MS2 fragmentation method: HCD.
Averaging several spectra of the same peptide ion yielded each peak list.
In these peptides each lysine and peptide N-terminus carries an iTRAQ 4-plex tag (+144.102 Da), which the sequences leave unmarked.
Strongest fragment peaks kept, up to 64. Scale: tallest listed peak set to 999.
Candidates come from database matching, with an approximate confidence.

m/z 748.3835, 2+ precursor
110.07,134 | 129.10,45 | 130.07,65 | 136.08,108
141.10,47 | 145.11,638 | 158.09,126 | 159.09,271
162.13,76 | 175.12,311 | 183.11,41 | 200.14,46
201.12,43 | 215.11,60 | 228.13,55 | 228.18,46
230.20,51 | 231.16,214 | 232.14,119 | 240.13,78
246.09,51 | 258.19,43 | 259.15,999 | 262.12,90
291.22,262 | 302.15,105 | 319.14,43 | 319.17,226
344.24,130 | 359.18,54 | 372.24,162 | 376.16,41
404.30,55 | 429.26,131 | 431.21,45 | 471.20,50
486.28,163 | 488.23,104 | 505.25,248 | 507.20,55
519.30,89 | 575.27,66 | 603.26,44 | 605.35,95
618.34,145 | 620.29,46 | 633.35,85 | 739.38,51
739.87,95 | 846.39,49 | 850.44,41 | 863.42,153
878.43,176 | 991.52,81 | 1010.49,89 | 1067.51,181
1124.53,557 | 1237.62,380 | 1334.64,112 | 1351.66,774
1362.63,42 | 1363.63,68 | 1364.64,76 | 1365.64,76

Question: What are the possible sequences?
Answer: NLGGFNMLWSGR, 99%

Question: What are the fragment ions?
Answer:
- cleaved tag, 145.11
- y1-NH3, 158.09
- immonium W, 159.09
- y1, 175.12
- y2-NH3, 215.11
- internal LGG, 228.13
- a1, 231.16
- y2, 232.14
- internal NM, 246.09
- b1, 259.15
- internal FN, 262.12
- y3-NH3, 302.15
- internal GFN, 319.14
- y3, 319.17
- a2, 344.24
- internal NML, 359.18
- b2, 372.24
- internal GGFN, 376.16
- b3, 429.26
- internal MLW, 431.21
- b4, 486.28
- y4-NH3, 488.23
- y4, 505.25
- a5, 605.35
- y5, 618.34
- b5, 633.35
- p-H2O 2+, 739.38
- p-NH3 2+, 739.87
- y7-NH3, 846.39
- a7, 850.44
- y7, 863.42
- b7, 878.43
- b8, 991.52
- y8, 1010.49
- y9, 1067.51
- y10, 1124.53
- y11, 1237.62

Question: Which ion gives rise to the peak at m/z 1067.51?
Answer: The ion y9 gives the peak at m/z 1067.51; it corresponds to the last 9 residues (GFNMLWSGR), charge 1+.

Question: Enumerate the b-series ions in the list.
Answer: b1, b2, b3, b4, b5, b7 and b8.

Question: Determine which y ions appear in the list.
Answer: y1, y2, y3, y4, y5, y7, y8, y9, y10 and y11.